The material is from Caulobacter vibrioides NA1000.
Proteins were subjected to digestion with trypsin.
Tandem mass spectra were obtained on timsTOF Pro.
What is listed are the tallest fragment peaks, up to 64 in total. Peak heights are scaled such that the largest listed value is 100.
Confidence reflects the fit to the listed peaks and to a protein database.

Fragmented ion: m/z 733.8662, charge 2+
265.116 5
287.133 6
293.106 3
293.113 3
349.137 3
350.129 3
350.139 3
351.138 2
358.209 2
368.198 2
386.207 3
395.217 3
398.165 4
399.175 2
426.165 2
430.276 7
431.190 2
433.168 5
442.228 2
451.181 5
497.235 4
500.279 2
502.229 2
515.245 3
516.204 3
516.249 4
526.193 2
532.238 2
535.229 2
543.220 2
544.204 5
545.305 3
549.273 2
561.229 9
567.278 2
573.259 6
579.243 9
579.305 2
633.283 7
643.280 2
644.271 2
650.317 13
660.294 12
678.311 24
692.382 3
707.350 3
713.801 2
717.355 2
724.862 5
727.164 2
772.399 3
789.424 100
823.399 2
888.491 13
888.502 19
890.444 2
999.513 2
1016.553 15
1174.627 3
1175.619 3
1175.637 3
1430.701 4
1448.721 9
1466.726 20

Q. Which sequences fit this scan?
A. YEGTQVPFDAAIR, 0.99

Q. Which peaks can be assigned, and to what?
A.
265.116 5 a2
287.133 6 internal GTQ
293.106 3 n/a
293.113 3 b2
349.137 3 n/a
350.129 3 n/a
350.139 3 b3
351.138 2 n/a
358.209 2 n/a
368.198 2 n/a
386.207 3 y7-H2O++
395.217 3 y7++
398.165 4 n/a
399.175 2 n/a
426.165 2 n/a
430.276 7 y4
431.190 2 internal PFDA
433.168 5 b4-H2O
442.228 2 n/a
451.181 5 b4
497.235 4 n/a
500.279 2 n/a
502.229 2 internal PFDAA
515.245 3 n/a
516.204 3 n/a
516.249 4 n/a
526.193 2 n/a
532.238 2 n/a
535.229 2 n/a
543.220 2 n/a
544.204 5 n/a
545.305 3 y5
549.273 2 n/a
561.229 9 b5-H2O
567.278 2 n/a
573.259 6 n/a
579.243 9 b5
579.305 2 y11-NH3++
633.283 7 n/a
643.280 2 n/a
644.271 2 n/a
650.317 13 a6
660.294 12 b6-H2O
678.311 24 b6
692.382 3 y6
707.350 3 n/a
713.801 2 n/a
717.355 2 n/a
724.862 5 precursor-H2O++
727.164 2 n/a
772.399 3 y7-NH3
789.424 100 y7
823.399 2 n/a
888.491 13 y8
888.502 19 n/a
890.444 2 n/a
999.513 2 y9-NH3
1016.553 15 y9
1174.627 3 y11
1175.619 3 n/a
1175.637 3 y11 isotope
1430.701 4 n/a
1448.721 9 n/a
1466.726 20 precursor

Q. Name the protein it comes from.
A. Multifunctional fatty acid oxidation complex subunit alpha FadJ (CCNA_00074, A0A0H3C4F3), residues 267 to 279.

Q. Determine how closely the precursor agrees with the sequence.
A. Calculated m/z 733.8673 implies an error of -1.6 ppm.

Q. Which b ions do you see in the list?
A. b2, b3, b4, b5 and b6.

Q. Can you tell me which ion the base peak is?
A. At m/z 789.424 the ion is y7, which denotes the last 7 residues (PFDAAIR), charge 1+.